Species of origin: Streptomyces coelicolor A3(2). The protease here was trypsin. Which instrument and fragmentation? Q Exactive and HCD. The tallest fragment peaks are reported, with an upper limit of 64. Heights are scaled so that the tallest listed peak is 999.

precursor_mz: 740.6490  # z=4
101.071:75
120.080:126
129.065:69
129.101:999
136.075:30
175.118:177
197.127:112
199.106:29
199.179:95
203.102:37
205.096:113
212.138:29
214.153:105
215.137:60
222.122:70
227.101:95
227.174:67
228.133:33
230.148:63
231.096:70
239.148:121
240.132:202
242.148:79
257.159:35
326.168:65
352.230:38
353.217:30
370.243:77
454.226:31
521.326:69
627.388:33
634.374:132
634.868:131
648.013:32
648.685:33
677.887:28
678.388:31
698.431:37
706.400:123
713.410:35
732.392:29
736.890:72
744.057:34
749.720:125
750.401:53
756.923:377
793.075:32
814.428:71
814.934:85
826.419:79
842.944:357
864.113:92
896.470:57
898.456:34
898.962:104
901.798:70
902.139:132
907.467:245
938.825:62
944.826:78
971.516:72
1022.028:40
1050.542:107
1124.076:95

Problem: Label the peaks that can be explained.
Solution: 175.118 y1 +R; 521.326 y9²⁺; 634.374 y11²⁺ +PE; 677.887 y12²⁺ +S; 706.400 y13²⁺ +G; 756.923 y14²⁺ +T; 814.428 y15²⁺ +D; 842.944 y16²⁺ +G; 907.467 y17²⁺ +E; 971.516 y18²⁺ +K; 648.013 y18³⁺; 1022.028 y19²⁺ +T; 1050.542 y20²⁺ +G; 1124.076 y21²⁺ +F; 749.720 y21³⁺; 826.419 y23³⁺ +TE; 864.113 y24³⁺ +I; 901.798 y25³⁺ +I; 257.159 b2 +KQ; 370.243 b3 +I; 713.410 b6 +ITE; 627.388 y5-NH3; 698.431 y6-NH3; 898.456 y17-H2O²⁺; 898.962 y17-NH3²⁺; 239.148 b2-H2O; 240.132 b2-NH3; 120.080 b2-H2O²⁺; 352.230 b3-H2O; 353.217 b3-NH3; 197.127 internal IT-H2O; 199.106 internal PE-CO; 199.179 internal II-CO; 203.102 internal TE-CO; 205.096 internal FG; 212.138 internal TK-H2O; 214.153 internal QI-CO; 215.137 internal IT; 227.101 internal PE; 227.174 internal II; 228.133 internal VQ; 230.148 internal TK; 231.096 internal TE; 242.148 internal QI; 326.168 internal PEV; 454.226 internal PEVQ; 101.071 immonium Q; 678.388 y12²⁺+i; 814.934 y15²⁺+i; 902.139 y25³⁺+i

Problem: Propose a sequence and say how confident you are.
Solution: KQIITEFGTKEGDTGSPEVQVALLSRR - 0.99

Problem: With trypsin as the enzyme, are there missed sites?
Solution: Total missed: 3 (after K1, K10 and R26).

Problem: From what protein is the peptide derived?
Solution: Small ribosomal subunit protein uS15 (rpsO, O86655), residues 9 to 35.

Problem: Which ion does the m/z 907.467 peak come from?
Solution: The peak at m/z 907.467 is assigned to y17²⁺, which represents the last 17 residues (EGDTGSPEVQVALLSRR), charge 2+.